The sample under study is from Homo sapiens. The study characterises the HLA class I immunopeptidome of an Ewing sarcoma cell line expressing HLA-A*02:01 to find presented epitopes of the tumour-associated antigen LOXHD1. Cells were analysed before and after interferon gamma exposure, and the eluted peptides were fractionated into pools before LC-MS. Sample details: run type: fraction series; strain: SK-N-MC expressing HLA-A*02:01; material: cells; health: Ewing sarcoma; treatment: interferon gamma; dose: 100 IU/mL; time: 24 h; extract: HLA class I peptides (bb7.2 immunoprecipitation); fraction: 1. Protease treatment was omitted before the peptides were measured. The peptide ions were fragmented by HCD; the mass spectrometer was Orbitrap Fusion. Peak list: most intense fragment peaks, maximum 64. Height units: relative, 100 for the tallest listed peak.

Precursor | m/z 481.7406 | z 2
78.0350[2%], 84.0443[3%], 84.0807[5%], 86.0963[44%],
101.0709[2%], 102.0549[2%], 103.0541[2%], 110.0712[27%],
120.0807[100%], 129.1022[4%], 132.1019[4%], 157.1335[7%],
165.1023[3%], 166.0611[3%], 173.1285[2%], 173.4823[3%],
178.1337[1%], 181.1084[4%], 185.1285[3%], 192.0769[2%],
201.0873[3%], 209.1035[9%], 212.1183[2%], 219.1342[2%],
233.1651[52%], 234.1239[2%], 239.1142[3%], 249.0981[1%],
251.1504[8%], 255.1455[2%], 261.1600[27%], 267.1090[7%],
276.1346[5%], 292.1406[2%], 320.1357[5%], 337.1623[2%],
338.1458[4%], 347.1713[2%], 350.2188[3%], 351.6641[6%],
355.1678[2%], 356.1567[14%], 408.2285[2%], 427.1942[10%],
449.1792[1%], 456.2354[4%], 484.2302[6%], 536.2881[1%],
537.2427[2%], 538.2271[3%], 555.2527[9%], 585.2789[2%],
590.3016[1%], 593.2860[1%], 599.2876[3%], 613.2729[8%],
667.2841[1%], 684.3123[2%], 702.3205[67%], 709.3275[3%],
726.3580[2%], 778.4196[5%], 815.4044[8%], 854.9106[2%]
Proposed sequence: FLFQAHEA (prob. 0.99)
Modifications: none; Monoisotopic mass: 961.4658 Da; Share of listed intensity explained: 81%; Cleavages seen: 5 of 7; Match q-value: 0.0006; Source protein: Vascular endothelial zinc finger 1 (VEZF1, Q14119); Organism: Homo sapiens
Annotation: 356.1567 (y3) | 427.1942 (y4) | 555.2527 (y5) | 702.3205 (y6) | 351.6641 (y6²⁺) | 815.4044 (y7) | 261.1600 (b2) | 408.2285 (b3) | 536.2881 (b4) | 201.0873 (y2-H2O) | 338.1458 (y3-H2O) | 537.2427 (y5-H2O) | 538.2271 (y5-NH3) | 684.3123 (y6-H2O) | 590.3016 (b5-NH3) | 233.1651 (a2) | 181.1084 (int. AH-CO) | 209.1035 (int. AH) | 239.1142 (int. HE-CO) | 249.0981 (int. HE-H2O) | 267.1090 (int. HE) | 276.1346 (int. FQ) | 337.1623 (int. QAH) | 347.1713 (int. FQA) | 484.2302 (int. FQAH) | 84.0443 (Imm-E-H2O) | 86.0963 (Imm-L/I) | 101.0709 (Imm-Q) | 102.0549 (Imm-E) | 110.0712 (Imm-H) | 120.0807 (Imm-F)